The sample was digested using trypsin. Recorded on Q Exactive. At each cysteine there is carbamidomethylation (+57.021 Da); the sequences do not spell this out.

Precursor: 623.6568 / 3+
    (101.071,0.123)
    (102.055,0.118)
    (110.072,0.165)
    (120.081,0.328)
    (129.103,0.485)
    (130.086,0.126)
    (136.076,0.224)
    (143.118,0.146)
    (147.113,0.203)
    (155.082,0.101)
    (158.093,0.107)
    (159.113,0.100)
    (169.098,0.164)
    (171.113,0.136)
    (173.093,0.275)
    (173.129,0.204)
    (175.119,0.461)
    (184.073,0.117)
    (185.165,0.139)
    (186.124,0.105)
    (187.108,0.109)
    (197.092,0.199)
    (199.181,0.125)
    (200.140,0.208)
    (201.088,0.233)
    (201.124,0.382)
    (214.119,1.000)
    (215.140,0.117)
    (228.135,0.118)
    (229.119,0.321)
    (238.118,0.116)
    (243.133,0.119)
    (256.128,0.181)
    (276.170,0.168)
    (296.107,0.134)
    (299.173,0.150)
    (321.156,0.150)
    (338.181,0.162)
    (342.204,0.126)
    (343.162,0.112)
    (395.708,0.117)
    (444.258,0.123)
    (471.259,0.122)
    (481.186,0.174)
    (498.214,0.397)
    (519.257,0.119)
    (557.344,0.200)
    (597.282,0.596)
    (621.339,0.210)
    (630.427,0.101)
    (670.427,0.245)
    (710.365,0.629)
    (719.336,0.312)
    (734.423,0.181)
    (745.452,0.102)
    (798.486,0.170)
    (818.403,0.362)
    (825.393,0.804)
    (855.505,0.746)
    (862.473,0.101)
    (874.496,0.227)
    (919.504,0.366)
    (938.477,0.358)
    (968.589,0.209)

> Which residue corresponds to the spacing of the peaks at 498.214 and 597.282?
Gap: 99.068 | Match: valine (V) | Residue mass: 99.068

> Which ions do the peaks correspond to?
175.119 y1 +R | 338.181 y2 +Y | 498.214 y3 +C | 597.282 y4 +V | 710.365 y5 +L | 825.393 y6 +D | 938.477 y7 +I | 201.088 b2 +AE | 719.336 b6 | 818.403 b7 +V | 158.093 y1-NH3 | 321.156 y2-NH3 | 481.186 y3-NH3 | 173.093 a2 | 342.204 int. IID | 343.162 int. QDV | 471.259 int. KQDV | 519.257 int. FKQD | 101.071 imm Q | 102.055 imm E | 120.081 imm F | 136.076 imm Y

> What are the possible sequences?
AEFKQDVIIDLVCYR, probability 99%

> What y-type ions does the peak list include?
y1, y2, y3, y4, y5, y6 and y7.

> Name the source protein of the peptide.
2-oxoglutarate dehydrogenase, mitochondrial (tca-7, Q7SC30), residues 661 to 675.